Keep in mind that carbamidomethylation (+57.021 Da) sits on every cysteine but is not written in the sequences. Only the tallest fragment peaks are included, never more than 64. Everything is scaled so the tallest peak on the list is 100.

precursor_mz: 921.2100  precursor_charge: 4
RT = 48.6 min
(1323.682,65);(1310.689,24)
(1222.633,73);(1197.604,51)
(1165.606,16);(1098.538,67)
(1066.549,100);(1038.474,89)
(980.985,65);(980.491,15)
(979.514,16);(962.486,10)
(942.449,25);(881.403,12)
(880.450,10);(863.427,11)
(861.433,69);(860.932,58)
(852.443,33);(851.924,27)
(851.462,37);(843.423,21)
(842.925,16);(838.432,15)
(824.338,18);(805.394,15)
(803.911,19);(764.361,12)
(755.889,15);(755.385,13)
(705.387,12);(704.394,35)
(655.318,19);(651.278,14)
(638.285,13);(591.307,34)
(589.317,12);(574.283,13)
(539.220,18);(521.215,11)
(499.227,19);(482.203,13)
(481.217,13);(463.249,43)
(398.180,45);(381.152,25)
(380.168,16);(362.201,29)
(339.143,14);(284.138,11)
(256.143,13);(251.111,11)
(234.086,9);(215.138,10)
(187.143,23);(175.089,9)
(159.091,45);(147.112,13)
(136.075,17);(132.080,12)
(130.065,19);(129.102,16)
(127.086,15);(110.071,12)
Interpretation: [Carbamyl]-MVHYGHSNQLRQARAMGDYLIVGVHTDEEIAK
Confidence: 90%
Elemental formula: C158H249N49O49S2 | Calculated mass: 3680.7940 Da | Error: +4.6 ppm | Explained intensity: 21% | Bonds covered: 8 of 31 | From protein: Ethanolamine-phosphate cytidylyltransferase (PCYT2, Q99447) | Precursor neutral mass: 3680.811 Da
Peak labels: imm(H) (110.07) | y1-H2O (129.10) | imm(Y) (136.08) | y1 (147.11) | y5 (589.32) | y7 (805.39) | y15-NH3^2+ (842.93) | y15-NH3^2+ 13C (843.42) | y8 (942.45) | y18^2+ (980.99) | y10 (1098.54) | y11 (1197.60) | y12 (1310.69)

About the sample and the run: Organism: Homo sapiens. Precursor fragmentation: HCD.